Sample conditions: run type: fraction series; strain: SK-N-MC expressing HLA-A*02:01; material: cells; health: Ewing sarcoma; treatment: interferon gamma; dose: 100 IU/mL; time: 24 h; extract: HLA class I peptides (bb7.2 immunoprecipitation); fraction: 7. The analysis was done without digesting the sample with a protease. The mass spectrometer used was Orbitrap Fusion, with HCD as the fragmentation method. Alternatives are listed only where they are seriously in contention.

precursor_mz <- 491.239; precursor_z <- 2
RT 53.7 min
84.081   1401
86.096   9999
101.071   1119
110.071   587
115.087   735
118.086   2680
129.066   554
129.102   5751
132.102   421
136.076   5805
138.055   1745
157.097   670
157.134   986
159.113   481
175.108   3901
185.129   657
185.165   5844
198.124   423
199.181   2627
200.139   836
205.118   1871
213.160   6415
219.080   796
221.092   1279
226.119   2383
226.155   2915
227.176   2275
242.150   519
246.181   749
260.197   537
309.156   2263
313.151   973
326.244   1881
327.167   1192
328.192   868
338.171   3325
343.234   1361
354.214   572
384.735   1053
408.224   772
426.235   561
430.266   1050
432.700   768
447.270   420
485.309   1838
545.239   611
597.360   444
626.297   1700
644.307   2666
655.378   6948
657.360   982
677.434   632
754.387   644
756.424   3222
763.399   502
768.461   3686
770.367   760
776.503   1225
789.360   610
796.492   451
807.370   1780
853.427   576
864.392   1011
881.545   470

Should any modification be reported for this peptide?
Yes, this peptide carries oxidation on M2.

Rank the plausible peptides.
AM(ox)PQTVYGV - 99%

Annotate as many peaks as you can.
118.086	y1
175.108	y2
338.171	y3
763.399	y7
219.080	b2
545.239	b5
644.307	b6
807.370	b7
864.392	b8
157.097	y2-H2O
626.297	b6-H2O
789.360	b7-H2O
309.156	int(PQT-H2O)
327.167	int(PQT)
426.235	int(PQTV)
101.071	imm. Q
136.076	imm. Y
Probably co-isolated: ALAKPPVVSV/2 at m/z 490.81, with b2 185.129, y2 205.118, y6 597.360, b7 677.434, b8 776.503, y8 796.492